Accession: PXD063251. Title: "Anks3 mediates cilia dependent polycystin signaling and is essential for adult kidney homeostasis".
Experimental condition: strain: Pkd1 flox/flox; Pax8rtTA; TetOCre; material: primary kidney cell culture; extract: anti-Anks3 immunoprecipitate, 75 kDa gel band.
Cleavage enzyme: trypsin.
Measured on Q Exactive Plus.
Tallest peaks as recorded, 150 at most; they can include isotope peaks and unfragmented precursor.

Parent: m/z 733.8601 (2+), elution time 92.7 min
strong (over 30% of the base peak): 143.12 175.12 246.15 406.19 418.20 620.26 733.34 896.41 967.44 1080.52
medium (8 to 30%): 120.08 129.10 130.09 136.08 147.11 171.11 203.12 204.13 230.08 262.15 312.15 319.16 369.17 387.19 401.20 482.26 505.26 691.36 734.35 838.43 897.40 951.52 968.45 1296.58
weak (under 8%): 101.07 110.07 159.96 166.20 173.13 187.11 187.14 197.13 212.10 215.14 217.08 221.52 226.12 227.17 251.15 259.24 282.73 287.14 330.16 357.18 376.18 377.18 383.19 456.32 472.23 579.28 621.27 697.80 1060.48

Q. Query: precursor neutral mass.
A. Take the m/z, subtract 1.00728, multiply what remains by 2, and you get 1465.706 Da.

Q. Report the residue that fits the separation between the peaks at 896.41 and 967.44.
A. The observed gap, 71.03, agrees with the residue mass of alanine (A), 71.04.

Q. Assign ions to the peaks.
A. 175.12 [y1]; 246.15 [y2]; 418.20 [y4]; 620.26 [y6]; 896.41 [y8]; 967.44 [y9]; 1080.52 [y10]; 171.11 [b2]; 387.19 [b4]; 369.17 [b4-H2O]; 482.26 [b5-H2O]; 143.12 [a2]; 187.14 [int TL-CO]; 197.13 [int TL-H2O]; 215.14 [int TL]; 217.08 [int DT]; 312.15 [int DTL-H2O]; 330.16 [int DTL]; 401.20 [int DTLA]; 136.08 [immonium Y]; 621.27 [y6 isotope]; 897.40 [y8 isotope]; 968.45 [y9 isotope]

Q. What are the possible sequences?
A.
* AVDTLAYLSDGDAR [0.99]